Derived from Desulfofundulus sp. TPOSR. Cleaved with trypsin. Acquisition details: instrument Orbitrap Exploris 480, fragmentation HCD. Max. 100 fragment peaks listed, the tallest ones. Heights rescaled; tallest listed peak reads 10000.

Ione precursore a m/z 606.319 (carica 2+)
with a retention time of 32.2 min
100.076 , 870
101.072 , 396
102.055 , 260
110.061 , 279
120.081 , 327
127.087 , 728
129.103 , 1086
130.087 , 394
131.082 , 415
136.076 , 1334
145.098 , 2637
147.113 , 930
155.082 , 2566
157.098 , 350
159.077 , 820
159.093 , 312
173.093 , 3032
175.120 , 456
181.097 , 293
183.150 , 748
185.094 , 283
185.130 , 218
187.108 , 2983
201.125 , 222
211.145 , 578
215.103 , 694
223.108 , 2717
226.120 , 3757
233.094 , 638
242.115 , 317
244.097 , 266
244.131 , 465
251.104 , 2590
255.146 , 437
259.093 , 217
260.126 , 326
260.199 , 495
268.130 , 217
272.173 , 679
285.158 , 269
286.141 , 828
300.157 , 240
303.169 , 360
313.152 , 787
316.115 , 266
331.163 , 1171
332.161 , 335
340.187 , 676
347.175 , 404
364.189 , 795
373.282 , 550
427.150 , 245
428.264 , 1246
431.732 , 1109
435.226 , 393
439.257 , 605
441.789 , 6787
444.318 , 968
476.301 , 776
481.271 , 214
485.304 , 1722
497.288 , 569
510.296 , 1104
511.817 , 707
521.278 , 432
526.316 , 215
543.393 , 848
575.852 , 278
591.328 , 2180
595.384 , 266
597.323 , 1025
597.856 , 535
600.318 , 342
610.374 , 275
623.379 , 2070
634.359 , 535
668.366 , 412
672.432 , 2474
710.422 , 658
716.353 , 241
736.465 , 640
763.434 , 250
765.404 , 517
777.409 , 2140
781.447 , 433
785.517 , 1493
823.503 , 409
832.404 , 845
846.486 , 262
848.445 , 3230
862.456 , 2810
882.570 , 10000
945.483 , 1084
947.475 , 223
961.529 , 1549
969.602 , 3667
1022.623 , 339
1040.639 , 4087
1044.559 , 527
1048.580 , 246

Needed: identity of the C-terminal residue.
Arginine, symbol R.

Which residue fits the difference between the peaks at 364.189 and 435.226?
gap=71.037; residue=alanine (A); residue mass=71.037

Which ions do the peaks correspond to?
136.08 (imm Y) | 159.09 (imm W) | 175.12 (y(1)) | 223.11 (a(2)) | 233.09 (b(2)-H2O) | 251.10 (b(2)) | 255.15 (y(2)-NH3) | 272.17 (y(2)) | 364.19 (b(3)) | 428.26 (y(4)) | 435.23 (b(4)) | 481.27 (y(8)²⁺) | 591.33 (y(5)) | 777.41 (y(6)) | 848.45 (y(7)) | 961.53 (y(8))

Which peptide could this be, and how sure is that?
SYIAWYGVPR
Match confidence: 0.99
Also possible: none
Likely also present: ATASPIEVALLK, charge 2, m/z 606.87; its peaks: 147.11 (y(1)) | 173.09 (b(2)) | 244.13 (b(3)) | 260.20 (y(2)) | 331.16 (b(4)) | 373.28 (y(3)) | 444.32 (y(4)) | 543.39 (y(5)) | 672.43 (y(6)) | 785.52 (y(7)) | 882.57 (y(8)) | 969.60 (y(9)) | 1040.64 (y(10))